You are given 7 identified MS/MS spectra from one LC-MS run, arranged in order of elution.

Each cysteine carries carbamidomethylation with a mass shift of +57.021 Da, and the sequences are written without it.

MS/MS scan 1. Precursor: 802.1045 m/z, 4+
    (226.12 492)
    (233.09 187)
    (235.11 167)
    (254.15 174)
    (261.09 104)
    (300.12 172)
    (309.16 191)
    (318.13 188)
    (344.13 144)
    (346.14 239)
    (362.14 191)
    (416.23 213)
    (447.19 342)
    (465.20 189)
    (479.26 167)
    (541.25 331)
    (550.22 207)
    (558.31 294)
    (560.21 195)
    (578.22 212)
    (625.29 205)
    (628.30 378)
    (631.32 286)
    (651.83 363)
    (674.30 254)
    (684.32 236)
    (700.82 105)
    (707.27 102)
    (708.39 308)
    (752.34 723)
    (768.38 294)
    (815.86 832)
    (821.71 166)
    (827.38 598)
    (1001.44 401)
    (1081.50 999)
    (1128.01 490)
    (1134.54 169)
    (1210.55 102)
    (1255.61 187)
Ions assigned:
  416.23 y4+
  631.32 y7+ +GAS
  768.38 y8+ +H
  1081.50 y11+ +PSE
  541.25 y11++
  1210.55 y12+ +E
  674.30 y13++ +H
  815.86 y16++ +PAD
  1001.44 y20++
  1128.01 y23++ +PGV
  752.34 y23+++
  827.38 y26+++ +PGA
  235.11 b2+ +FS
  465.20 b4+ +ET
  346.14 b3-H2O+
  447.19 b4-H2O+
  578.22 b5-H2O+
  707.27 b6-H2O+
  226.12 int PGA
  233.09 int TM
  254.15 int PGV
  261.09 int ME
  300.12 int SET-H2O
  318.13 int SET
  344.13 int ETM-H2O
  362.14 int ETM
  479.26 int PGAPGV
  550.22 int PADHE
Peptide: FSETMEPGAPGVGNAEPADHEPSEHGASPSGR picked at isotope +1 0.90

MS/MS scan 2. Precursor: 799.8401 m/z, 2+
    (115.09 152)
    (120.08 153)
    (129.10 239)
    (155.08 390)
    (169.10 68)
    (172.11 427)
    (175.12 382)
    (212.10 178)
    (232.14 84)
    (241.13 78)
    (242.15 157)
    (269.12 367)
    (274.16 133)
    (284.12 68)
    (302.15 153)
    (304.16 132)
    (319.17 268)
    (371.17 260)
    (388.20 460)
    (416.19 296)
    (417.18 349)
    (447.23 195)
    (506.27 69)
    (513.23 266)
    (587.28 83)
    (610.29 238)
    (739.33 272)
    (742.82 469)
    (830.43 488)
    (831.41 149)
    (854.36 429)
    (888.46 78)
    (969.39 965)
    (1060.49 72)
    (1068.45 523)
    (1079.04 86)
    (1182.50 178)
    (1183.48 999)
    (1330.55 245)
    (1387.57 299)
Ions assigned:
  175.12 y1+ +R
  232.14 y2+ +G
  319.17 y3+ +S
  447.23 y4+ +Q
  610.29 y5+ +Y
  739.33 y6+ +E
  854.36 y7+ +D
  969.39 y8+ +D
  1068.45 y9+ +V
  1183.48 y10+ +N(deam)
  1330.55 y11+ +F
  1387.57 y12+ +G
  742.82 y13++ +P
  212.10 b3+ +GGP
  269.12 b4+ +G
  416.19 b5+ +F
  302.15 y3-NH3+
  241.13 a4+
  388.20 a5+
  155.08 int GP
  417.18 int PGFN(deam)
  120.08 immonium F
Peptide: GGPGFN(deam)VDDEYQSGR 0.98

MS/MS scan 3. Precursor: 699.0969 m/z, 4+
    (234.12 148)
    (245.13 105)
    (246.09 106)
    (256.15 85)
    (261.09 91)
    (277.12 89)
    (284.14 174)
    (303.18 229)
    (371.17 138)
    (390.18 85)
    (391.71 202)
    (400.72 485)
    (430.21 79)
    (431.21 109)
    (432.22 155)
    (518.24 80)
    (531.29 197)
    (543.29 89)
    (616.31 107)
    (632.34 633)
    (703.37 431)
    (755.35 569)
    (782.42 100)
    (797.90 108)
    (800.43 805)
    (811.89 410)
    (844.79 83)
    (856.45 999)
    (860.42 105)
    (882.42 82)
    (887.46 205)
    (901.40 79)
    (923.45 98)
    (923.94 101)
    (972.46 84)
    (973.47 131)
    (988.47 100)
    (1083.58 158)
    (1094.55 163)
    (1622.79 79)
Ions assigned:
  303.18 y2+ +QR
  432.22 y3+ +E
  531.29 y4+ +V
  632.34 y5+ +T
  703.37 y6+ +A
  800.43 y7+ +P
  400.72 y7++
  887.46 y8+ +S
  390.18 b3+ +NFQ
  1094.55 b9+
  616.31 b10++ +H
  755.35 b12++ +YD
  1622.79 b13+ +L
  811.89 b13++
  860.42 b14++ +P
  782.42 y7-H2O+
  391.71 y7-H2O++
  988.47 b16-NH3++
  234.12 a2+
  256.15 int PW-CO
  284.14 int PW
  371.17 int PWS
Peptide: NFQFAHHLVHYDLPWSPATVEQR picked at isotope +1 0.99

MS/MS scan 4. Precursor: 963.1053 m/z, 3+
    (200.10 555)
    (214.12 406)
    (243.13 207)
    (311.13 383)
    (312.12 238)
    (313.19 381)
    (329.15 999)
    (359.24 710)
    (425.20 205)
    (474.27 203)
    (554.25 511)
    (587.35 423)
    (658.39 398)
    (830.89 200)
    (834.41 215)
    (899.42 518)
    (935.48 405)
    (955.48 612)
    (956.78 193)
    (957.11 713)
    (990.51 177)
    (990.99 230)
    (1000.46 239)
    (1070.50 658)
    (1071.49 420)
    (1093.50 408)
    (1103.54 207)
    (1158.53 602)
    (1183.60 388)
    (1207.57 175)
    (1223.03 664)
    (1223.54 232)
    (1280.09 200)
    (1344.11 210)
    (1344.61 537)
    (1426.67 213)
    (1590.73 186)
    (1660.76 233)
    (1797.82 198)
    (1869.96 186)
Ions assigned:
  359.24 y3+ +LAR
  474.27 y4+ +D
  587.35 y5+ +L
  658.39 y6+ +A
  955.48 y8+ +CH
  1070.50 y9+ +D
  1183.60 y10+ +I
  1426.67 y12+ +NE
  1660.76 y14+ +AY
  830.89 y14++
  1797.82 y15+ +H
  899.42 y15++
  1000.46 y17++ +AM
  1158.53 y20++ +MNA
  1223.03 y21++ +E
  1344.11 y23++ +EL
  200.10 b2+ +QA
  329.15 b3+ +E
  311.13 b3-H2O+
  312.12 b3-NH3+
  425.20 b4-NH3+
  554.25 b5-NH3+
  956.78 precursor-H2O+++
  957.11 precursor-NH3+++
  243.13 int EL
  1344.61 y23++ isotope
Peptide: QAELEMNAAMHAYNEIDCHALDLAR picked at isotope +1 0.95

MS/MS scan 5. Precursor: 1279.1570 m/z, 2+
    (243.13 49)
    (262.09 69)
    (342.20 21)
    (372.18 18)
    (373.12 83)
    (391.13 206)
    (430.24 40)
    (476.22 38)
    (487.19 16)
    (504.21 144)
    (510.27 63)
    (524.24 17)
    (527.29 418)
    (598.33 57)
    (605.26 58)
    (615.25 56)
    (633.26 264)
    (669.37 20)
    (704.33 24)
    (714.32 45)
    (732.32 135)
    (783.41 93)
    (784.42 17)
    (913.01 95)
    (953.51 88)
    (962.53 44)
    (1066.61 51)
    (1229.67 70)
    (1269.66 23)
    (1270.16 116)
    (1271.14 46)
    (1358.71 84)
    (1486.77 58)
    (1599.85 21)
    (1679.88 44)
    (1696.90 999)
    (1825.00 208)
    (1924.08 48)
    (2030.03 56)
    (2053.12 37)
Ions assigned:
  430.24 y4+
  527.29 y5+ +P
  598.33 y6+ +A
  669.37 y7+ +A
  783.41 y8+ +N
  953.51 y10+ +GI
  1066.61 y11+ +L
  1229.67 y12+ +Y
  1358.71 y13+ +E
  1486.77 y14+ +Q
  1599.85 y15+ +L
  1696.90 y16+ +P
  1825.00 y17+ +K
  913.01 y17++
  1924.08 y18+ +V
  962.53 y18++
  2053.12 y19+ +E
  262.09 b2+ +CT
  391.13 b3+ +E
  504.21 b4+ +L
  633.26 b5+ +E
  732.32 b6+ +V
  2030.03 b18+
  510.27 y5-NH3+
  1679.88 y16-NH3+
  373.12 b3-H2O+
  615.25 b5-H2O+
  714.32 b6-H2O+
  476.22 a4+
  605.26 a5+
  704.33 a6+
  1269.66 precursor-H2O++
  1270.16 precursor-NH3++
  243.13 int EL
  342.20 int LEV
  372.18 int ELE
Peptide: CTELEVKPLQEYLGINAAPPGTR picked at isotope +1 0.99

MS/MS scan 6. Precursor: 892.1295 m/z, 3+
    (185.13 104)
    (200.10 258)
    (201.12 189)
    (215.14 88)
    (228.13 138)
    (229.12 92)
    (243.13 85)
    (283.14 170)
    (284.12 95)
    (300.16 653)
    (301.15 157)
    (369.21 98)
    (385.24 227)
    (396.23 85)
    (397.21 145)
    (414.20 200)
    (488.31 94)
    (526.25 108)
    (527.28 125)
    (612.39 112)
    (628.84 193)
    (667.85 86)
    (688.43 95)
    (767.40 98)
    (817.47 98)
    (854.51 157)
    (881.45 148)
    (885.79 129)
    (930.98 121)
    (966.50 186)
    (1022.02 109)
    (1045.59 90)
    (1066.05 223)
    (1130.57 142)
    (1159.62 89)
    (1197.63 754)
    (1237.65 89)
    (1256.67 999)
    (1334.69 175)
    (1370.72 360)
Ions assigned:
  612.39 y6+
  854.51 y8+ +LE
  1197.63 y11+ +PMD
  1334.69 y12+ +H
  667.85 y12++
  767.40 y14++ +AQ
  881.45 y16++ +LD
  930.98 y17++ +V
  966.50 y18++ +A
  1066.05 y20++ +AQ
  1130.57 y21++ +E
  1237.65 y23++ +TL
  200.10 b2+ +QA
  301.15 b3+ +T
  1022.02 y19-NH3++
  283.14 b3-H2O+
  284.12 b3-NH3+
  396.23 b4-H2O+
  397.21 b4-NH3+
  526.25 b5-NH3+
  885.79 precursor-H2O+++
  201.12 int LD-CO
  215.14 int TL
  229.12 int LD
  243.13 int LE
  300.16 int LDA
Peptide: QATLEAQAVLDAQHPMDLEAGPLVR picked at isotope +1 0.99

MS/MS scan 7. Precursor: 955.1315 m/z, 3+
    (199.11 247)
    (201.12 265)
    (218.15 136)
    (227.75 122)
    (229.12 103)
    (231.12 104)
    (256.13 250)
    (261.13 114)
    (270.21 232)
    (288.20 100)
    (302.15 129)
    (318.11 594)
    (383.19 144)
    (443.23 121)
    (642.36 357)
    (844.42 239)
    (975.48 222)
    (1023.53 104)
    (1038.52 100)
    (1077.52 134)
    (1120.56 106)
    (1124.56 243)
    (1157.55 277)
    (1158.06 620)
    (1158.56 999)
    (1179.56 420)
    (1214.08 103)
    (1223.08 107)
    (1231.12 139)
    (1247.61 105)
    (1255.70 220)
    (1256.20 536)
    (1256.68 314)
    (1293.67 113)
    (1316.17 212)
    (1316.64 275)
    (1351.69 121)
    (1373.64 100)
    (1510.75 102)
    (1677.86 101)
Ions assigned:
  642.36 y6+
  844.42 y8+ +MA
  975.48 y9+ +M
  1179.56 y11+ +GF
  1316.64 y12+ +H
  1373.64 y13+ +G
  1247.61 y23++
  199.11 b2+ +TP
  256.13 b3+ +G
  383.19 int PGLD
Peptide: TPGLDNLLQM(ox)SGFVGHGFMMAPAVAER picked at isotope +1 0.90

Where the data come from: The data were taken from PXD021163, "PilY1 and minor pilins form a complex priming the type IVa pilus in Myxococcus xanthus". Organism of origin: Myxococcus xanthus DK 1622. Sample conditions: strain: DK1622 derivative. Proteins were digested with trypsin. The mass spectrometer was Q Exactive.